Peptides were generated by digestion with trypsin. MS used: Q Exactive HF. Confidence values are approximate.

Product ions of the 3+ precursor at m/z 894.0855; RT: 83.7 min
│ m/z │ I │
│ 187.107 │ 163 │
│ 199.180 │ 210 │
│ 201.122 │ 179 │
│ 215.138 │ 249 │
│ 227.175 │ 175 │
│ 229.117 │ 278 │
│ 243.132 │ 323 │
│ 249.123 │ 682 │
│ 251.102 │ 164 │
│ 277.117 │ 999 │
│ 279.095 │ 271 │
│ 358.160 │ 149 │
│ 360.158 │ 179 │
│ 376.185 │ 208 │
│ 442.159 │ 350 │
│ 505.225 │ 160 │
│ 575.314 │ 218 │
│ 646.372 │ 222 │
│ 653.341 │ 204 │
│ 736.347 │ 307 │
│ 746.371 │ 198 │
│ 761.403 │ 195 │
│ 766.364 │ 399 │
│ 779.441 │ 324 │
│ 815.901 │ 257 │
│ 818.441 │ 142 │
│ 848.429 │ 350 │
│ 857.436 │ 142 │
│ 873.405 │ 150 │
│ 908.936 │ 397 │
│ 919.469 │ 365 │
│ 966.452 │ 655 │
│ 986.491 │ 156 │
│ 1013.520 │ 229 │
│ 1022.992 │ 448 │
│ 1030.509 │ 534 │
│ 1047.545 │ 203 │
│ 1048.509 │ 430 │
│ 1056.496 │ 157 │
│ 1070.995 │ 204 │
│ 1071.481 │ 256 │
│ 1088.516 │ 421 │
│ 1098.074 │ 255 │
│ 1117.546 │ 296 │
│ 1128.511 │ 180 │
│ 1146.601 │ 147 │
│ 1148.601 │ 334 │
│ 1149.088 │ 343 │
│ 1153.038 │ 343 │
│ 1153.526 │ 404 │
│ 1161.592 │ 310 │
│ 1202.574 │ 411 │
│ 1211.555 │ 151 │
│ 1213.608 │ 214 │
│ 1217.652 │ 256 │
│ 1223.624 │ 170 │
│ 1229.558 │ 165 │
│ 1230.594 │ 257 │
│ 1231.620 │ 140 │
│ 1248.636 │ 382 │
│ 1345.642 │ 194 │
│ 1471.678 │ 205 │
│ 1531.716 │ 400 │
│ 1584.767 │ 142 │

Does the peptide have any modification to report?
No, nothing to report.

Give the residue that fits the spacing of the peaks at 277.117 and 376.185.
It works out to 99.068, which fits valine (V) (residue mass 99.068).

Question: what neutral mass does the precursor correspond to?
2679.235 Da; that is (m/z − 1.00728) times 3.

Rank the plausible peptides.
{"FEVEMIDWVGEDLSPDKDEGITR": 0.99}

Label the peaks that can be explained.
y5 = 575.314 | y7 +KD = 818.441 | y9 +PD = 1030.509 | y10 +S = 1117.546 | y12 +DL = 1345.642 | y14 +GE = 1531.716 | y14²⁺ = 766.364 | y15²⁺ +V = 815.901 | y16²⁺ +W = 908.936 | y17²⁺ +D = 966.452 | y18²⁺ +I = 1022.992 | y19²⁺ +M = 1088.516 | y20²⁺ +E = 1153.038 | y21²⁺ +V = 1202.574 | b2 +FE = 277.117 | b3 +V = 376.185 | b4 +E = 505.225 | y11-NH3 = 1213.608 | a2 = 249.123 | internal LS = 201.122 | internal IT = 215.138 | internal EV = 229.117 | internal EVE = 358.160 | internal VEM = 360.158